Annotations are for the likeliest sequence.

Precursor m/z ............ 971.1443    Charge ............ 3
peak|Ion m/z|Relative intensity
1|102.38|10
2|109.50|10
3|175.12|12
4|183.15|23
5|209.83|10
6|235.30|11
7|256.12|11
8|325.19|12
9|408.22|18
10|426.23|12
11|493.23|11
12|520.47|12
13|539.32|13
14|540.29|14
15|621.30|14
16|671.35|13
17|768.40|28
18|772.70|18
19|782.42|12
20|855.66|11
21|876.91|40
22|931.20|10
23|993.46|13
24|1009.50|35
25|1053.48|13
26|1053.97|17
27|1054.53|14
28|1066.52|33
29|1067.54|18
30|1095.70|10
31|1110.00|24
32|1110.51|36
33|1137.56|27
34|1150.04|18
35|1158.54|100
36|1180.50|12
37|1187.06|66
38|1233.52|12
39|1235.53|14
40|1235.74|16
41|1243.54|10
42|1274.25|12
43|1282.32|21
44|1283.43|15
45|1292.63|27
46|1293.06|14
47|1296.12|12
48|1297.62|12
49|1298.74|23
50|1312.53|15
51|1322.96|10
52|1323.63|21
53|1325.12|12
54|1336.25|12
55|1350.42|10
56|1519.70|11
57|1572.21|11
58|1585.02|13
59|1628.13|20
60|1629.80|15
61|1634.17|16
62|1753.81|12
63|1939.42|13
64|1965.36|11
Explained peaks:
- 175.12: y1
- 671.35: y7
- 768.40: y8
- 1009.50: y11
- 1066.52: y12
- 1137.56: y13
- 1323.63: y15
- 1053.48: y24^2
- 1158.54: y26^2
- 1187.06: y27^2
- 426.23: b5
- 539.32: b6
- 540.29: y6-H2O
- 1150.04: y26-NH3^2
- 408.22: b5-H2O
- 1296.12: b30-H2O^2
- 1325.12: b31-NH3^2
- 325.19: internal-GPIG
Peptide candidates: {"GLTGPIGPP[+15.9949]GP[+15.9949]AGAP[+15.9949]GDKGEAGPSGPP[+15.9949]GPTGAR": "25%", "GLTGPIGP[+15.9949]P[+15.9949]GPAGAP[+15.9949]GDKGEAGPSGPP[+15.9949]GPTGAR": "5%"}
The site of the modification is ambiguous.

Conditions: Peptides were generated by digestion with trypsin. Spectra were acquired on LTQ Orbitrap Velos.